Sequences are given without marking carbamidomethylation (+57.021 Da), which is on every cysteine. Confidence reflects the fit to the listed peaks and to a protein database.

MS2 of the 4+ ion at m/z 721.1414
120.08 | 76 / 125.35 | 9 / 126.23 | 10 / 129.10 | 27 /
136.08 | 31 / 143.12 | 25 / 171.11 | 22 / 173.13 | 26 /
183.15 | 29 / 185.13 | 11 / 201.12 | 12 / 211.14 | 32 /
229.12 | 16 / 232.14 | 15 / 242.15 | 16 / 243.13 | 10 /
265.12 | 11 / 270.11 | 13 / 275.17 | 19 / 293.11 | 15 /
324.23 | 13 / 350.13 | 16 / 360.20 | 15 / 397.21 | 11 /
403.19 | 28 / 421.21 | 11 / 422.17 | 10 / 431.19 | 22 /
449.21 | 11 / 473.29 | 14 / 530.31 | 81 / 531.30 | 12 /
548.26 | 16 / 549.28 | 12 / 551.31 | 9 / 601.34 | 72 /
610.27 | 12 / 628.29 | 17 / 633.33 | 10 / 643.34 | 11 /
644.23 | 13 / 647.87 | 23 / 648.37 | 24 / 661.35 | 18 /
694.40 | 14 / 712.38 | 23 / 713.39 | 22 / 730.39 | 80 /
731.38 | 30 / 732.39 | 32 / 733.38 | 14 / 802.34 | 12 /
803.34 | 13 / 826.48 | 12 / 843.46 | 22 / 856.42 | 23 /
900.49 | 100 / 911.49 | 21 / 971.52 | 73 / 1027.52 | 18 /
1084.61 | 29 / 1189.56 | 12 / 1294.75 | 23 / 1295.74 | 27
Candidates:
1. EYGVVLAPDGSTVAVEPLLAGLEAGLQGR - confident, 99%
PTMs: none | Calculated monoisotopic mass: 2880.5233 Da | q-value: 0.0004 | Protein match: N-acetylmuramoyl-L-alanine amidase (PGLYRP2, Q96PD5) | Organism: Homo sapiens | Observed mass: 2880.536 Da
Fragment annotation:
136.08,immonium Y
143.12,VA-CO internal
171.11,VA internal
173.13,TV-CO internal
183.15,PL-CO internal
185.13,LA internal
201.12,TV internal
211.14,PL internal
229.12,VE internal
232.14,y2
242.15,LQ internal
243.13,LE internal
265.12,a2
270.11,PDG internal
293.11,b2
324.23,PLL internal
350.13,b3
360.20,y3
431.19,b4-H2O
473.29,y4
530.31,y5
548.26,b5
601.34,y6
643.34,b6-H2O
647.87,y13²⁺
648.37,y13²⁺ isotope
661.35,b6
712.38,y7-H2O
730.39,y7
732.39,b7
843.46,y8
900.49,y9
971.52,y10
1084.61,y11
1189.56,b12
1294.75,y13

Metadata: The origin of the sample is Homo sapiens. Experimental condition: material: L-PRF conditioned medium; extract: conditioned medium, 3 kDa ultrafiltration. The proteins had been digested by trypsin. Precursors were fragmented using HCD; instrument: LTQ Orbitrap Elite.